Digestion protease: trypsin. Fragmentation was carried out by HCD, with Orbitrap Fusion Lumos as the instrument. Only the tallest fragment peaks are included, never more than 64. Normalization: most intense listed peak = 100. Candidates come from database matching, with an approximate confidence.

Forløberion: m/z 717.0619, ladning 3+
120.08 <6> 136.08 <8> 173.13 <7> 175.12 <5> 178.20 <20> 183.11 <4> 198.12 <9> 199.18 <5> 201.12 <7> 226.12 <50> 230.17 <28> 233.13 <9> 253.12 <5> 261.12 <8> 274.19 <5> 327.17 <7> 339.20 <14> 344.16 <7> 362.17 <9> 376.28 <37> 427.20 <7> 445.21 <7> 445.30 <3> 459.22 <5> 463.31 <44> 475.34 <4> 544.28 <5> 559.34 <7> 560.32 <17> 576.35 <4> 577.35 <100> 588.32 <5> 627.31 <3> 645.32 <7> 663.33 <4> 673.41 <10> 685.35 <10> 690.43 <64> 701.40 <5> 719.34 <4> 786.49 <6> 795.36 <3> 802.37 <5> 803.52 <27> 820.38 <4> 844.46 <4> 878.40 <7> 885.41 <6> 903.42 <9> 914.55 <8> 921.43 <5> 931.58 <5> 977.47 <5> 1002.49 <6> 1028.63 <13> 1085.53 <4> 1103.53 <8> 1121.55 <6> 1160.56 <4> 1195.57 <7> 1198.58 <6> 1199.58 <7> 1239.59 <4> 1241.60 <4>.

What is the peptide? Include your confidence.
LSGSNPYTTVTPQIINSK[TMT6plex] [high, 99%]

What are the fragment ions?
y1: 376.28
y2: 463.31
y3: 577.35
y4: 690.43
y5: 803.52
y6: 931.58
y7: 1028.63
b2: 201.12
b5: 459.22
b7: 719.34
b8: 820.38
b9: 921.43
b11: 1121.55
y2-H2O: 445.30
y3-H2O: 559.34
y3-NH3: 560.32
y4-NH3: 673.41
y5-NH3: 786.49
y6-NH3: 914.55
b2-H2O: 183.11
b4-H2O: 327.17
b8-H2O: 802.37
b9-H2O: 903.42
b10-H2O: 1002.49
b11-H2O: 1103.53
a2: 173.13
PQ-CO internal: 198.12
PQ internal: 226.12
PY-CO internal: 233.13
PY internal: 261.12
PQI internal: 339.20
PYT-H2O internal: 344.16
PYT internal: 362.17
PYTTVT internal: 663.33
Y immonium: 136.08
cleaved tag: 230.17

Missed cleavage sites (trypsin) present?
No, none.